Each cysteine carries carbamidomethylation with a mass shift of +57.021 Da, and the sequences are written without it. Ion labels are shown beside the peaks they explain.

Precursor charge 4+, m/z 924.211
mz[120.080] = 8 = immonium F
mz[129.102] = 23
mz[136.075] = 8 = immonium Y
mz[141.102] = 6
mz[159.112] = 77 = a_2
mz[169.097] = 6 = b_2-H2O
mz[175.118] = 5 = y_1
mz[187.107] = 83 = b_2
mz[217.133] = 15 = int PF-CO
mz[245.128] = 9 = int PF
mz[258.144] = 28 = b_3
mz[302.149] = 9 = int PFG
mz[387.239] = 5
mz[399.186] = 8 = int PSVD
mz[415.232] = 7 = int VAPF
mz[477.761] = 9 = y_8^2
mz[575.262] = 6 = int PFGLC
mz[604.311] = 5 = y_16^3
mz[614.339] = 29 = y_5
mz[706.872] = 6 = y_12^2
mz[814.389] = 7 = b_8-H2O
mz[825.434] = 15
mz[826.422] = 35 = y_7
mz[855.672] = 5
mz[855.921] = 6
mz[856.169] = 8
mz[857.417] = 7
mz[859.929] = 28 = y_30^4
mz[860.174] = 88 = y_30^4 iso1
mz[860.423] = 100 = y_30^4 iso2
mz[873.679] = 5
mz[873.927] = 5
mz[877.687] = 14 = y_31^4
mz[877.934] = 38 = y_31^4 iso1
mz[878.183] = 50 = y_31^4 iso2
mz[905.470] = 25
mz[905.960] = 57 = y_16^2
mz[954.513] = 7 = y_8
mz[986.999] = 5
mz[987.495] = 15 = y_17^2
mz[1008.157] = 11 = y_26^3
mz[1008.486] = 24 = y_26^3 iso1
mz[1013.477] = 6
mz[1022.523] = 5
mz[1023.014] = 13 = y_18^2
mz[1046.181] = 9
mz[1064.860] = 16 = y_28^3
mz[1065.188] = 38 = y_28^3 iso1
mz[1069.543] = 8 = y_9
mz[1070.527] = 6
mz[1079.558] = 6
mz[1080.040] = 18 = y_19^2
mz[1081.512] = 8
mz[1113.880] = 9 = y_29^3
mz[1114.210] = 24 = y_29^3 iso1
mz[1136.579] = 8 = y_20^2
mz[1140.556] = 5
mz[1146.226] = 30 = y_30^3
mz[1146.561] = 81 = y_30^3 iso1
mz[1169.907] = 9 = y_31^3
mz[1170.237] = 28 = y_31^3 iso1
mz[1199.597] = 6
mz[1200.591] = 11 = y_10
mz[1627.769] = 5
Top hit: SVAPFGLCFNSNKINAYPSVDLVMDKPN[Deamidated]GPVWR
Probability: 98%
Other contenders: -
Molecular formula: C167H253N43O48S2
Calculated mass: 3692.8120 Da
Bonds covered: 17 of 32
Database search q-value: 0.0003

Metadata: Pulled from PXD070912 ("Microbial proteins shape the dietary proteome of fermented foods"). Metaproteomic survey of 17 fermented foods, each analysed in triplicate, to measure how much microbial protein contributes to the food proteome. This subset holds three tempeh runs. Conditions of this sample: material: tempeh; extract: SDS lysate, S-Trap tryptic peptides. The sample was digested using trypsin. Tandem mass spectra were obtained on Orbitrap Exploris 480 by means of HCD fragmentation.